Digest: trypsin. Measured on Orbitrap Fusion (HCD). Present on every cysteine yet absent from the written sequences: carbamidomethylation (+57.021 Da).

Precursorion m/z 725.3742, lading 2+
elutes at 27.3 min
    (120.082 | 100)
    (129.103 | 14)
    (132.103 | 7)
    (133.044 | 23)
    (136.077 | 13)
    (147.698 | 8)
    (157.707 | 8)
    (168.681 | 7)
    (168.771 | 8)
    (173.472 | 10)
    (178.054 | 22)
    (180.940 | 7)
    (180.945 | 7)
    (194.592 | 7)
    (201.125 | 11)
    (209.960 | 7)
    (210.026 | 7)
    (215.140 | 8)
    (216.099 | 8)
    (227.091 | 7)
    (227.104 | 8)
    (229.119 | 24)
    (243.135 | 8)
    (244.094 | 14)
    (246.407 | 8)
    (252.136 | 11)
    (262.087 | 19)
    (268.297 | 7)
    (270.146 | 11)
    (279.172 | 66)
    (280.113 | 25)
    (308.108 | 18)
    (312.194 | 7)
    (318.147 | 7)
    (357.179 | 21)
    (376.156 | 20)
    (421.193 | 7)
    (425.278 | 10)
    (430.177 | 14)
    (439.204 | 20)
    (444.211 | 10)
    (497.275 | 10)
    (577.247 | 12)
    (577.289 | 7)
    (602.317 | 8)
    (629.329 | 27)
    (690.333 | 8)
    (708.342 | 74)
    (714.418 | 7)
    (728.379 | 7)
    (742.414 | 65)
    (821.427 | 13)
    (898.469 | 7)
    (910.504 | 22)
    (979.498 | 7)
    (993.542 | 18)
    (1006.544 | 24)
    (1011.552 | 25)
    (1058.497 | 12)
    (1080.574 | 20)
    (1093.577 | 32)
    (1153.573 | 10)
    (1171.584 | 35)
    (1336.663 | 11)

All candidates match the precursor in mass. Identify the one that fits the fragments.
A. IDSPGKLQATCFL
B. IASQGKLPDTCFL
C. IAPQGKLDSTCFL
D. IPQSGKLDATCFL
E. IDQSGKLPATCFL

Select E (IDQSGKLPATCFL).

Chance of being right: 99%
Assigned peaks:
* 120.082 = imm. F
* 708.342 = y6
* 279.172 = y2
* 742.414 = b7
* 1171.584 = b11
* 1093.577 = y10
* 629.329 = b6
* 1011.552 = b10
* 280.113 = internal CF-CO
* 1006.544 = y9
* 229.119 = b2
* 133.044 = imm. C(cam)
* 910.504 = b9
* 357.179 = b3
* 439.204 = y3
* 262.087 = internal TC
* 308.108 = internal CF
* 993.542 = b10-H2O
* 430.177 = internal PATC
* 244.094 = internal DQ
* 821.427 = y7
* 577.247 = internal PATCF
* 1336.663 = y12
* 201.125 = a2
* 252.136 = internal PAT-H2O
* 270.146 = internal PAT
* 497.275 = b10-H2O++
* 444.211 = b4
* 1153.573 = b11-H2O
* 690.333 = y6-H2O
* 602.317 = y11-H2O++
* 216.099 = internal QS
* 421.193 = y3-H2O
* 714.418 = a7
* 132.103 = y1
* 577.289 = b11-H2O++